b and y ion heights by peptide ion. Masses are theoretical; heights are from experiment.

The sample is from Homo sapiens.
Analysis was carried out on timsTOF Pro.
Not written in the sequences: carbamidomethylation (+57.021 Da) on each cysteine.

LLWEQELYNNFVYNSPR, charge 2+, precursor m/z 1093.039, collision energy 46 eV
272.1717 (67.0) y2+
473.2467 (98.0) y4+
542.2973 (80.0) b4+
636.3100 (98.0) y5+
670.3559 (18.0) b5+
735.3784 (82.0) y6+
799.3985 (87.0) b6+
882.4468 (32.0) y7+
912.4825 (72.0) b7+
996.4897 (73.0) y8+
1110.5327 (87.0) y9+
1273.5961 (68.0) y10+
1303.6317 (53.0) b10+
1515.7227 (100.0) y12+

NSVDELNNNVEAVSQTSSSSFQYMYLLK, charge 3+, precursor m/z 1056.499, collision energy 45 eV
260.1969 (46.3) y2+
301.1506 (47.2) b3+
373.2809 (46.8) y3+
416.1776 (37.5) b4+
536.3442 (50.4) y4+
545.2202 (43.5) b5+
658.3043 (72.7) b6+
667.3848 (56.5) y5+
683.8392 (32.9) y11++
772.3472 (93.1) b7+
777.8791 (44.4) y13++
830.4481 (67.1) y6+
885.4244 (43.1) y15++
886.3901 (100.0) b8+
934.9586 (39.4) y16++
958.5067 (35.2) y7+
970.4771 (41.2) y17++
1000.4330 (69.4) b9+
1034.9984 (43.1) y18++
1099.5015 (49.5) b10+
1105.5751 (17.1) y8+
1192.6071 (14.8) y9+
1198.5756 (41.2) y21++
1228.5441 (26.9) b11+
1279.6392 (44.0) y10+
1299.5812 (49.5) b12+
1366.6711 (33.8) y11+
1398.6495 (33.3) b13+
1453.7031 (25.9) y12+
1485.6816 (12.0) b14+
1554.7509 (9.7) y13+

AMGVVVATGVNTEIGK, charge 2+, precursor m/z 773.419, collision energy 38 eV
260.1064 (32.2) b3+
317.2183 (17.0) y3+
359.1747 (52.3) b4+
446.2609 (31.6) y4+
458.2432 (62.0) b5+
547.3086 (31.6) y5+
557.3116 (62.3) b6+
628.3487 (64.1) b7+
661.3515 (35.6) y6+
729.3964 (12.2) b8+
760.4199 (75.4) y7+
786.4178 (14.9) b9+
817.4414 (55.9) y8+
918.4891 (75.7) y9+
989.5262 (68.4) y10+
1088.5946 (100.0) y11+
1187.6631 (32.2) y12+
1229.6195 (22.8) b13+
1343.7529 (15.5) y14+

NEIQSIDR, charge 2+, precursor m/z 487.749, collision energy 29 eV
244.0928 (41.8) b2+
357.1768 (43.3) b3+
403.2299 (46.3) y3+
490.2620 (90.5) y4+
572.2675 (52.2) b5+
618.3206 (73.6) y5+
731.4046 (100.0) y6+
860.4472 (30.3) y7+

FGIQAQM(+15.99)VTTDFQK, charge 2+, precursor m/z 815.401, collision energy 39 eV
422.2398 (23.0) y3+
446.2398 (68.1) b4+
517.2769 (27.8) b5+
537.2667 (67.5) y4+
638.3144 (62.3) y5+
645.3355 (29.3) b6+
739.3621 (100.0) y6+
792.3709 (13.1) b7+
838.4305 (64.9) y7+
891.4393 (30.4) b8+
985.4659 (22.5) y8+
992.4870 (30.9) b9+
1113.5245 (52.9) y9+
1184.5616 (39.8) y10+
1355.6300 (26.2) b12+

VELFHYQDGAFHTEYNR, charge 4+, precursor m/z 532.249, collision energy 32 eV
410.1908 (60.4) y6++
452.2252 (40.1) y3+
581.2678 (75.5) y4+
605.2678 (31.6) y10++
682.3155 (78.3) y5+
750.8287 (34.4) y12++
773.3597 (25.5) b13++
819.3582 (100.0) y13++
819.3744 (34.4) y6+
966.4428 (40.6) y7+
1209.5283 (39.2) y10+
1337.5869 (29.2) y11+

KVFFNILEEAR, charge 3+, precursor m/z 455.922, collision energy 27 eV
246.1561 (24.2) y2+
375.1987 (17.9) y3+
504.2412 (100.0) y4+
522.3075 (11.6) b4+
617.3253 (51.9) y5+
619.3324 (25.2) y10++
636.3504 (15.9) b5+
730.4094 (18.1) y6+
749.4344 (20.2) b6+
862.5186 (14.6) b7+

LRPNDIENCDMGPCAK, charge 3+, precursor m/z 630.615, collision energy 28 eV
270.1924 (97.0) b2+
298.6612 (73.9) b5++
475.2333 (65.8) y4+
476.7460 (59.3) b8++
481.2881 (42.2) b4+
532.2548 (35.7) y5+
596.3151 (100.0) b5+
663.2953 (98.0) y6+
679.7950 (50.7) b11++
709.3992 (47.7) b6+
762.2998 (24.6) y13++
778.3222 (47.7) y7+
810.8262 (45.7) y14++
838.4418 (33.7) b7+
938.3528 (42.2) y8+
952.4847 (26.1) b8+
1052.3958 (57.8) y9+
1181.4384 (30.7) y10+

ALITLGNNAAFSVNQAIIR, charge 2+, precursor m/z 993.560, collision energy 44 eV
298.2125 (33.8) b3+
399.2602 (62.4) b4+
401.2871 (55.2) y3+
512.3442 (50.0) b5+
683.4086 (34.4) b7+
714.4257 (87.6) y6+
813.4941 (80.5) y7+
868.4887 (37.0) b9+
900.5261 (100.0) y8+
1047.5946 (33.1) y9+
1086.5942 (46.1) b11+
1118.6317 (34.4) y10+
1189.6688 (40.3) y11+
1303.7117 (34.4) y12+
1585.8333 (40.3) b16+

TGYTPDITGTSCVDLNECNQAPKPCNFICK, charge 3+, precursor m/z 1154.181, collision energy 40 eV
322.1397 (100.0) b3+
423.1874 (81.5) b4+
520.2402 (43.9) b5+
582.2886 (72.0) y9++
635.2672 (38.2) b6+
748.3512 (62.4) b7+
849.3989 (40.8) b8+
938.4222 (94.3) y7+
940.4160 (51.0) y15++
1104.0057 (58.6) y18++
1163.5699 (7.0) y9+
1184.0211 (51.0) y19++
1278.0609 (19.8) y21++
1306.5717 (64.4) y22++
1468.6261 (52.9) b14+
1471.1510 (43.3) y25++
1521.1573 (46.5) b27++

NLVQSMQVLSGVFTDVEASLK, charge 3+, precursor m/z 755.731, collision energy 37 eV
228.1343 (39.3) b2+
327.2027 (40.5) b3+
418.2660 (51.5) y4+
455.2613 (47.2) b4+
542.2933 (100.0) b5+
646.3770 (57.0) y6+
673.3338 (52.1) b6+
683.3666 (83.4) y13++
761.4039 (25.1) y7+
801.3923 (95.7) b7+
862.4504 (65.6) y16++
862.4517 (33.1) y8+
900.4608 (48.5) b8+
1009.5201 (79.2) y9+
1108.5885 (11.7) y10+
1157.5983 (26.4) b11+
1165.6100 (81.6) y11+
1252.6420 (43.6) y12+
1464.7944 (30.1) y14+